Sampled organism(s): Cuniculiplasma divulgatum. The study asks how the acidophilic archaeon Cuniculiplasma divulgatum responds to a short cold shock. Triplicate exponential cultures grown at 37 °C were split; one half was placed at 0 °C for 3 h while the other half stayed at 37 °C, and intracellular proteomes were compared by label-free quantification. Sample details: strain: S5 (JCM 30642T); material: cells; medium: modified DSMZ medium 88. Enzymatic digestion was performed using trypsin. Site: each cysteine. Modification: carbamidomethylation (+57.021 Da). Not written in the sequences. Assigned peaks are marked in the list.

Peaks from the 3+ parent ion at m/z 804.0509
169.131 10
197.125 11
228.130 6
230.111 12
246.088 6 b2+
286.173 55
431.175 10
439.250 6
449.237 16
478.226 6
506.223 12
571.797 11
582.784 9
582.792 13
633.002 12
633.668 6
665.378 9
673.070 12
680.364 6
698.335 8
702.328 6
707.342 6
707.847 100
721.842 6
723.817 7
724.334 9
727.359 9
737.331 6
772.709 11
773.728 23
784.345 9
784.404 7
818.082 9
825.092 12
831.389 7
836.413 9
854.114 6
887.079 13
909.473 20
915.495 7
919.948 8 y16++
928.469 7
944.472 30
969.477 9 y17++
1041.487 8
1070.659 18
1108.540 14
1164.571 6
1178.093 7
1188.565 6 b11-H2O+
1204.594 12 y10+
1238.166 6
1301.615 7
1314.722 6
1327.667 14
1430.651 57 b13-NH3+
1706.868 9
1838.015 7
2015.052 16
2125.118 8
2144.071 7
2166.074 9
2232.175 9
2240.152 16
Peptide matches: {"NMNLVGNDLNVQIQDNINTMK with a sodium ion in place of a proton (+21.982 Da); the site is not settled": 0.30}
Measured neutral mass: 2409.131 Da